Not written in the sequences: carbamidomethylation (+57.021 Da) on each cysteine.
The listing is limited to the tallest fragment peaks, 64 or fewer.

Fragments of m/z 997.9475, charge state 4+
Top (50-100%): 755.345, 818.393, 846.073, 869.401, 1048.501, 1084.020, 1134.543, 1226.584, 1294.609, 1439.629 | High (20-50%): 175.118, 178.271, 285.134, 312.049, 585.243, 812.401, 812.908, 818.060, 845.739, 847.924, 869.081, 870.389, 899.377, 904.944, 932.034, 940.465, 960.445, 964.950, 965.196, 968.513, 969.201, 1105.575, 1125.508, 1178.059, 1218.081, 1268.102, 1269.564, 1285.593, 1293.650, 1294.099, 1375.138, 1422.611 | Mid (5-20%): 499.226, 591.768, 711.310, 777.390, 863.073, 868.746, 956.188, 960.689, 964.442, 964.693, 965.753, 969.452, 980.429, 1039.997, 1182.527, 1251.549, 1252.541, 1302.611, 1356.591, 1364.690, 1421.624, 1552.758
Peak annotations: [(175.118, "y1 +R"), (968.513, "y8"), (1105.575, "y9 +H"), (1293.650, "y11 +ST"), (1364.690, "y12 +A"), (1552.758, "y14 +ST"), (812.401, "y15++ +A"), (847.924, "y16++ +A"), (904.944, "y17++ +N"), (940.465, "y18++ +A"), (1048.501, "y20++ +TD"), (1084.020, "y21++ +A"), (1134.543, "y22++ +T"), (1178.059, "y23++ +S"), (1226.584, "y24++ +P"), (818.060, "y24+++"), (285.134, "b2 +FH"), (585.243, "b5 +NAD"), (755.345, "b7 +GL"), (499.226, "b9++ +NQ"), (1125.508, "b10 +Q"), (1182.527, "b11 +G"), (591.768, "b11++"), (1269.564, "b12 +S"), (1356.591, "b13 +S"), (1039.997, "y20-NH3++"), (1218.081, "y24-NH3++"), (1268.102, "y25-H3PO4++"), (980.429, "b9-NH3"), (1251.549, "b12-H2O"), (1252.541, "b12-NH3"), (1439.629, "b14-H3PO4"), (812.908, "y15++ iso1"), (818.393, "y24+++ iso1")]
Peptide matches:
1) FHNADGLNQQGSST(ph)PSTATDANAASTASTHTNTTTFKR - leaning
2) FHNADGLNQQGSS(ph)TPSTATDANAASTASTHTNTTTFKR - doubtful
3) FHNADGLNQQGS(ph)STPSTATDANAASTASTHTNTTTFKR - doubtful
Measured neutral mass: 3987.761 Da

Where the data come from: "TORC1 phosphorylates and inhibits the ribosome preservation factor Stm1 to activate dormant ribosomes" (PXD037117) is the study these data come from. Organisms in this study: Saccharomyces cerevisiae and Homo sapiens. Sample details: extract: phosphopeptides (Fe(III)-IMAC enrichment). The measurements were made on Orbitrap Fusion Lumos.